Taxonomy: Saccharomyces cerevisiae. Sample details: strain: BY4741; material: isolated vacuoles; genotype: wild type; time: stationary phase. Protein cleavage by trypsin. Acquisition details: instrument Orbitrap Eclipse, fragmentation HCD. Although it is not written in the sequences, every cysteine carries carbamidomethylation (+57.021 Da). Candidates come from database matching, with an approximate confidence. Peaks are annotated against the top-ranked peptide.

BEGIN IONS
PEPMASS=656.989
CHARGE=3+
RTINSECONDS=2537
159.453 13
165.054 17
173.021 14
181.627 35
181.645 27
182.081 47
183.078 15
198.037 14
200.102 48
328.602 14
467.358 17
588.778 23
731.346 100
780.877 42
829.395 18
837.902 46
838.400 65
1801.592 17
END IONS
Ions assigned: 182.081 y1 | 200.102 b2 | 588.778 b11^2 | 731.346 b14^2 | 780.877 b15^2 | 837.902 b16^2 | 183.078 b2-NH3 | 829.395 b16-NH3^2 | 838.400 b16^2 M+1
Sequence: AQIGWTTHGHSAVDVNIY
Probability correct: 90%
PTMs: none
Calculated monoisotopic mass: 1967.9490 Da
Share of listed intensity explained: 71%
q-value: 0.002
Protein: Repressible alkaline phosphatase (PHO8, P11491)
Location: 475-492
Cleavage: one end was not made by the enzyme